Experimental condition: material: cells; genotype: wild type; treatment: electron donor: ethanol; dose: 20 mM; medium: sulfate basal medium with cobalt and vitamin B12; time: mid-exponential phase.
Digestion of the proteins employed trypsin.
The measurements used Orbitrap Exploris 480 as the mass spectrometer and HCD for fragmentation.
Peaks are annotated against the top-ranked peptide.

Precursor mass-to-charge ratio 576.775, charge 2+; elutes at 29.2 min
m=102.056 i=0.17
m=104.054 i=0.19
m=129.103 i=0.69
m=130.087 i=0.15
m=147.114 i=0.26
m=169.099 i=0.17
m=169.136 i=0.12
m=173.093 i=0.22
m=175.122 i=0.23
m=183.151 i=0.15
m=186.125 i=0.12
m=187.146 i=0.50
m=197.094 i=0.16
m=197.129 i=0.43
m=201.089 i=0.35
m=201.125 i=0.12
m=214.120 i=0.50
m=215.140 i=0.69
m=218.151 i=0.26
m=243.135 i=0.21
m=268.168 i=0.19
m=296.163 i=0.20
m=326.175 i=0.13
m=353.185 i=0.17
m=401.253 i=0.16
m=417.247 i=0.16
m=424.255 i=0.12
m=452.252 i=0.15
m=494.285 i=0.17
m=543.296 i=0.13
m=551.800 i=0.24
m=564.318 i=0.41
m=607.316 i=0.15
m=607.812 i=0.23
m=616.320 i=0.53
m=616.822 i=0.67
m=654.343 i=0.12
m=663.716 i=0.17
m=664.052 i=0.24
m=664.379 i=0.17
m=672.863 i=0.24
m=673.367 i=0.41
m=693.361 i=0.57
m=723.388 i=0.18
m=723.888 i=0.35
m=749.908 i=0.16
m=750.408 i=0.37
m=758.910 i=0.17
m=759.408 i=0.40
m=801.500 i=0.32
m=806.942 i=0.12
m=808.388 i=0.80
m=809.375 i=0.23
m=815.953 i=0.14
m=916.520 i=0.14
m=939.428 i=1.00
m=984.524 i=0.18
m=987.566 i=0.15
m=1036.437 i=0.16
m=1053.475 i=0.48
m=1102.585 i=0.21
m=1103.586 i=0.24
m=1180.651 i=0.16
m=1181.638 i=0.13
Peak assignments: {"immonium E": 102.056, "immonium M": 104.054, "y(1)": 175.122, "a(2)": 186.125, "b(2)-NH3": 197.094, "b(2)": 214.120, "y(3)": 417.247, "y(4)": 564.318, "y(5)": 693.361, "y(6)": 808.388, "y(7)": 939.428, "y(8)": 1053.475}
Call: VNMDEFLER
Estimated probability: 0.99
Other contenders: none in contention
PTMs: none
Formula: C49H77N13O17S
Monoisotopic mass: 1151.5281 Da
Intensity explained: 27%
Bond coverage: 7 of 8
Source protein: ABC transporter ATP-binding protein (C3Y92_11285, A0A4P6HKW6)
Residues: 117-125
Residues the ladder does not order: L7-E8